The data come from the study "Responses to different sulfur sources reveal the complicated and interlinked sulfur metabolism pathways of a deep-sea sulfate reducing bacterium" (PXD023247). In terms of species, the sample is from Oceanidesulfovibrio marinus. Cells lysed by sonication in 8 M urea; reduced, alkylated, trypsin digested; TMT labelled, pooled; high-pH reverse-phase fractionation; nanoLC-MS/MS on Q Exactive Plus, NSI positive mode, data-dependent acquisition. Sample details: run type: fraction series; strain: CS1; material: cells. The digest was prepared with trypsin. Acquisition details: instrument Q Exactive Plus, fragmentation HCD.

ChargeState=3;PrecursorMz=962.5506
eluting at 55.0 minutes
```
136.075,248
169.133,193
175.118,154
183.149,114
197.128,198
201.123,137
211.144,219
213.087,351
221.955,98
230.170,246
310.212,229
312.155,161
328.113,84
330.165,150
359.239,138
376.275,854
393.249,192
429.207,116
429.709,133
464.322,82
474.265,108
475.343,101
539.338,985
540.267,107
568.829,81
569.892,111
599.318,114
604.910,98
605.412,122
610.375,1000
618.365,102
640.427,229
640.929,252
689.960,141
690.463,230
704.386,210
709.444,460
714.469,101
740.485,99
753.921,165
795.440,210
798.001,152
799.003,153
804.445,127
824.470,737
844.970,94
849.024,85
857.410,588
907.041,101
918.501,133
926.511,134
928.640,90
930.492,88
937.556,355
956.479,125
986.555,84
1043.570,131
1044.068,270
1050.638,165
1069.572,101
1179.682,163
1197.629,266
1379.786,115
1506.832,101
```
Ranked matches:
1. VGDPVK(tmt)EDQPLVTVELLDVAYK(tmt)	high
Mods: a TMT 6/10/11-plex tag on K6 and a TMT 6/10/11-plex tag on K22
Calculated mass: 2884.6203 Da
Matched intensity: 65%
From protein: HlyD family efflux transporter periplasmic adaptor subunit (DQK91_13225, A0A6P1ZES9)
Position in protein: 129-150
Observed mass: 2884.630 Da
Annotated peaks: imm(Y) 136.075, internal PV-CO 169.133, internal PL-CO 183.149, internal PV 197.128, internal VT 201.123, internal PL 211.144, internal DP 213.087, cleaved tag 230.170, internal PLV 310.212, internal DPV 312.155, internal TVE 330.165, y1 376.275, y2 539.338, b9²⁺ 599.318, y3 610.375, b11²⁺ 704.386, y4 709.444, b12²⁺ 753.921, b13-H2O²⁺ 795.440, b13²⁺ 804.445, y5 824.470, b14-H2O²⁺ 844.970, b15²⁺ 918.501, internal PVK(tmt)EDQ 926.511, y6 937.556, y7 1050.638, b8 1069.572, y8 1179.682, b9 1197.629, y10 1379.786, b12 1506.832